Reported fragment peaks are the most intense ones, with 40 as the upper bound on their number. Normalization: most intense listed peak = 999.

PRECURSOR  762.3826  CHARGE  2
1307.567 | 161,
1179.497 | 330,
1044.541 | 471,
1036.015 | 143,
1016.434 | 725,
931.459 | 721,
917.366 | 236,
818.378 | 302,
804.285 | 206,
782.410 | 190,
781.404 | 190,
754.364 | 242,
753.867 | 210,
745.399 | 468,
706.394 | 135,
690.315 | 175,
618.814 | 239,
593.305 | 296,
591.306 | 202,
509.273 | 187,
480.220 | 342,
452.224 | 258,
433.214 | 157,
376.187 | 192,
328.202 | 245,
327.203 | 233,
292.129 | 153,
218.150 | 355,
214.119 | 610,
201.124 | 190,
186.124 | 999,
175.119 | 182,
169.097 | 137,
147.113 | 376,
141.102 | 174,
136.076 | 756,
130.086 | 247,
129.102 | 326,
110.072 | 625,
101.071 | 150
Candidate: DLNHLLQQESGNR (prob. 99%)
Modifications: none
Elemental formula: C62H102N22O23
Precursor mass error: +1.2 ppm
Matched intensity: 37%
Bonds covered: 7 of 12
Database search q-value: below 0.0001
Protein match: ERC protein 2 (ERC2, O15083)
Organism: Homo sapiens
Measured neutral mass: 1522.751 Da
Ions assigned:
y8+: 931.46
imm. H: 110.07
y9+: 1044.54
b4+: 480.22
y7+: 818.38
b5+: 593.31
a4+: 452.22
precursor-NH3++ 13C: 754.36
precursor-NH3++: 753.87
y10++: 591.31
a2+: 201.12
y1+: 175.12
y6+: 690.32
y4+: 433.21
imm. Q: 101.07
b6+: 706.39

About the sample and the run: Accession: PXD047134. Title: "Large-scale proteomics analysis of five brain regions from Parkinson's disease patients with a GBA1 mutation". The origin of the sample is Homo sapiens. Sample conditions: material: brain tissue; clinical group: idiopathic Parkinson's disease. Digestion was done with trypsin. These are HCD spectra acquired on Q Exactive HF.